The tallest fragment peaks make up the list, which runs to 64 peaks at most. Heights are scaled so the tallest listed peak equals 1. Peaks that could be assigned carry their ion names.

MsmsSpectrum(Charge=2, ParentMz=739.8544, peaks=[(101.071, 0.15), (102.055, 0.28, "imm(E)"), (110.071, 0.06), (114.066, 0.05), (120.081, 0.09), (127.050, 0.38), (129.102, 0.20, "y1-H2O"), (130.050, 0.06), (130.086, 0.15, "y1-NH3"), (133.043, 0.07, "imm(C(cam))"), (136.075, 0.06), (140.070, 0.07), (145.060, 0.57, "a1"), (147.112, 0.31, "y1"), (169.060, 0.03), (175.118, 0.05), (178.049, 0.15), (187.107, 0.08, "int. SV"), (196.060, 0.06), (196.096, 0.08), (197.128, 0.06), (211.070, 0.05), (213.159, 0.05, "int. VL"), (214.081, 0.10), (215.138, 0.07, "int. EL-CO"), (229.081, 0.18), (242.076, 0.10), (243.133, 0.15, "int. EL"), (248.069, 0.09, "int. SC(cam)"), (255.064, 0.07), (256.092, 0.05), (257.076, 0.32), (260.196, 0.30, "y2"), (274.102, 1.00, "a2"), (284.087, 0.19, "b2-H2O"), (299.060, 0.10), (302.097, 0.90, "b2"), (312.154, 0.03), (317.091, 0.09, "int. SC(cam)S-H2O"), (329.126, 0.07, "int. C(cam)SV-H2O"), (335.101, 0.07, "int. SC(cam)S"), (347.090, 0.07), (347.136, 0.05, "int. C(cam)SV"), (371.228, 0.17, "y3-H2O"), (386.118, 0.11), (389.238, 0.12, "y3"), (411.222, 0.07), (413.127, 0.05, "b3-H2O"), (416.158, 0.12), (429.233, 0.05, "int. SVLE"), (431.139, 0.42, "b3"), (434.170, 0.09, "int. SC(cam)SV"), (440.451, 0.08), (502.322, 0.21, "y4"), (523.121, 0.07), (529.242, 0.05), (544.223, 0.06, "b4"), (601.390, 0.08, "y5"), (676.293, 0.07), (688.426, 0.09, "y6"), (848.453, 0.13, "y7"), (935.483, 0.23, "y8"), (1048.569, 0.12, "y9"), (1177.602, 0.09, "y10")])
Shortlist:
- (cam)-DEELSC(cam)SVLELK (confidence 50%)
- DE(cam)ELSC(cam)SVLELK (confidence 15%)
- D(cam)EELSC(cam)SVLELK (confidence 10%)
Measured neutral mass: 1477.694 Da

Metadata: Sample: Rattus norvegicus. Conditions of this sample: method: nanoLC-MS/MS, data-dependent acquisition, label-free. The proteins had been digested by trypsin.